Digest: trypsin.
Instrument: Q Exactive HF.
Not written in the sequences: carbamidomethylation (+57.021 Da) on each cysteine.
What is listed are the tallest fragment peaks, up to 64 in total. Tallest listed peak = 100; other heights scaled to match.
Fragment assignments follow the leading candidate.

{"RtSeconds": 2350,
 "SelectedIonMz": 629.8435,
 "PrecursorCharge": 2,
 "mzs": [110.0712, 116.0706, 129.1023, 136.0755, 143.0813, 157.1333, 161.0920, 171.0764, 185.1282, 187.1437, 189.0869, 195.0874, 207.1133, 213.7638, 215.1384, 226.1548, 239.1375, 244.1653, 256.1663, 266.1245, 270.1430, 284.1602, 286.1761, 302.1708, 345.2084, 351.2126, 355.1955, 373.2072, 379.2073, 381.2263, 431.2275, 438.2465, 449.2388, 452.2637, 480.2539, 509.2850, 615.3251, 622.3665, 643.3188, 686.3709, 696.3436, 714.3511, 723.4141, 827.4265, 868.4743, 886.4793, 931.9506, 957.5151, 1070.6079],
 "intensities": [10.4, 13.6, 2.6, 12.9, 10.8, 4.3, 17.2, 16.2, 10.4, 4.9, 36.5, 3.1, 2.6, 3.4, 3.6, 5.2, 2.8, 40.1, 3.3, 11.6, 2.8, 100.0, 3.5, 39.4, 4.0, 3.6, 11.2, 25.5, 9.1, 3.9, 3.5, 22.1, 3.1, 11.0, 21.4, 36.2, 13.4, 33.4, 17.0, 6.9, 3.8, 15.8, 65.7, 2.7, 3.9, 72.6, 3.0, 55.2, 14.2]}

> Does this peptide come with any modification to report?
No, there is none to report.

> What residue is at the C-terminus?
That is lysine (K).

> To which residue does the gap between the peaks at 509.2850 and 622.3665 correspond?
gap=113.0815; residue=leucine or isoleucine (L/I); residue mass=113.0841

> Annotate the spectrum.
110.0712 imm H; 129.1023 y1-H2O; 136.0755 imm Y; 157.1333 LA-CO internal; 161.0920 a2; 171.0764 b2-H2O; 185.1282 LA internal; 187.1437 TL-CO internal; 189.0869 b2; 195.0874 GH internal; 215.1384 TL internal; 226.1548 y2-H2O; 244.1653 y2; 266.1245 AGH internal; 284.1602 b3-H2O; 286.1761 TLA internal; 302.1708 b3; 355.1955 b4-H2O; 373.2072 b4; 379.2073 IAGH internal; 381.2263 y3; 438.2465 y4; 449.2388 TLAY internal; 509.2850 y5; 622.3665 y6; 723.4141 y7; 868.4743 y8-H2O; 886.4793 y8; 957.5151 y9; 1070.6079 y10

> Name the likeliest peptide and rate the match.
STLAYTIAGHPK, 99%

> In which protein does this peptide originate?
ABC transporter ATP-binding protein (MTE01_29520, A0A4Y3QQK3, Microbacterium testaceum), residues 47 to 58; number of other genes with the same peptide: 2.

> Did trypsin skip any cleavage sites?
None.